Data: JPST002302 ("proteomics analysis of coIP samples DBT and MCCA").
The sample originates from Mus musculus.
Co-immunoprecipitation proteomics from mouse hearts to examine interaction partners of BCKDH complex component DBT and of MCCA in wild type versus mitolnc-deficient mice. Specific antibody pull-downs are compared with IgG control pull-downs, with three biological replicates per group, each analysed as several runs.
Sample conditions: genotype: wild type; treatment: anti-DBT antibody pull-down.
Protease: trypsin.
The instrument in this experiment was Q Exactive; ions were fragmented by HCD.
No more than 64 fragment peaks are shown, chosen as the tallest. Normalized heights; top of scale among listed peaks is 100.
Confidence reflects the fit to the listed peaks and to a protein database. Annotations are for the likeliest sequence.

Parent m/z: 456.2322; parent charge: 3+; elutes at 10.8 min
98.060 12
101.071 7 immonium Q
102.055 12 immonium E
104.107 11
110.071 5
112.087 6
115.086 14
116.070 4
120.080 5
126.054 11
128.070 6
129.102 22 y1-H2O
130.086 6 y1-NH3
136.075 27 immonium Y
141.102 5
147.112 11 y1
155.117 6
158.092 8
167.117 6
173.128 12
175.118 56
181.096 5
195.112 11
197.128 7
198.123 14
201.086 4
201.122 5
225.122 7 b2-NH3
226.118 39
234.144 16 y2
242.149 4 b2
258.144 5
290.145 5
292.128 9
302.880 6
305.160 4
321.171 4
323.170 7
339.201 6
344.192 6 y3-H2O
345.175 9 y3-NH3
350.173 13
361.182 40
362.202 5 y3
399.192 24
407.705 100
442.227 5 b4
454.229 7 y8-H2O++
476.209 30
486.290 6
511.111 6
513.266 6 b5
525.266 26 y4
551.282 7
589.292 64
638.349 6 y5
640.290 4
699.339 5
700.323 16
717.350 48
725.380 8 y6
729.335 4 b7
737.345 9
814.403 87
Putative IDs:
  [+26.0157]-SKAEAESLYQSK	75%
Observed mass: 1365.675 Da